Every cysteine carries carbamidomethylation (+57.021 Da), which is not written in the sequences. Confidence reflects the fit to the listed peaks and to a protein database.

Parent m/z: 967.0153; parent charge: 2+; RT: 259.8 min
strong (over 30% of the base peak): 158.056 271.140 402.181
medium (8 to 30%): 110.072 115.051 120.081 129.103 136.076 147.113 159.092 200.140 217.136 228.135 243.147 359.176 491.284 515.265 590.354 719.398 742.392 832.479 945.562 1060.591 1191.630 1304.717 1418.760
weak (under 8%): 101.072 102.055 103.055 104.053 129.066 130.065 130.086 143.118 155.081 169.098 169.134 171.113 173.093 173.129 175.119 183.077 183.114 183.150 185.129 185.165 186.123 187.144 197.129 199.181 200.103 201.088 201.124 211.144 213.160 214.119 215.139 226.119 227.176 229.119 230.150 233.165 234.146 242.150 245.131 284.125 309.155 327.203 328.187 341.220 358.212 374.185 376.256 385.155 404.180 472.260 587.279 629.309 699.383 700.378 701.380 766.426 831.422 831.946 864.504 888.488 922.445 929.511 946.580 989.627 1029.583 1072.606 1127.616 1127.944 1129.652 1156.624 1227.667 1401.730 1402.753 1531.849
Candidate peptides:
#1 [Carbamyl]-NIMINLMDILEVDTKK	0.99
Formula: C83H145N21O27S2
Calculated monoisotopic mass: 1932.0060 Da
Matched intensity: 66%
Bond coverage: 14 of 15
Precursor neutral mass: 1932.016 Da
Order not shown by the fragments: T14-K15
What each peak is: {"Imm-E": 102.06, "Imm-M": 104.05, "y1-H2O": 129.10, "y1-NH3": 130.09, "y1": 147.11, "b1": 158.06, "IL-CO internal": 199.18, "IN-CO internal": 200.14, "DI-CO internal": 201.12, "IM-CO internal": 217.14, "IL internal": 227.18, "IN internal": 228.14, "DI internal": 229.12, "TK internal": 230.15, "a2": 243.15, "IM internal": 245.13, "b2": 271.14, "INL internal": 341.22, "MIN internal": 359.18, "a3": 374.19, "y3": 376.26, "b3-NH3": 385.16, "b3": 402.18, "IMIN internal": 472.26, "y4": 491.28, "b4": 515.27, "y5": 590.35, "b5": 629.31, "y6-H2O": 701.38, "y6": 719.40, "b6": 742.39, "y13++": 766.43, "y14++": 831.95, "y7": 832.48, "y15++": 888.49, "y8": 945.56, "y9": 1060.59, "y10": 1191.63, "y11": 1304.72, "y12-NH3": 1401.73, "y12": 1418.76, "y13": 1531.85}

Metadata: Sampled organism(s): Homo sapiens. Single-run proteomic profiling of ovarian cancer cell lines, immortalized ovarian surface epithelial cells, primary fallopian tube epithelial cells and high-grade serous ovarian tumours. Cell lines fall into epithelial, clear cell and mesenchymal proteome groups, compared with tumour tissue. Experimental condition: material: cell line; strain: SNU119. Enzyme: trypsin. Peptides were fragmented with HCD.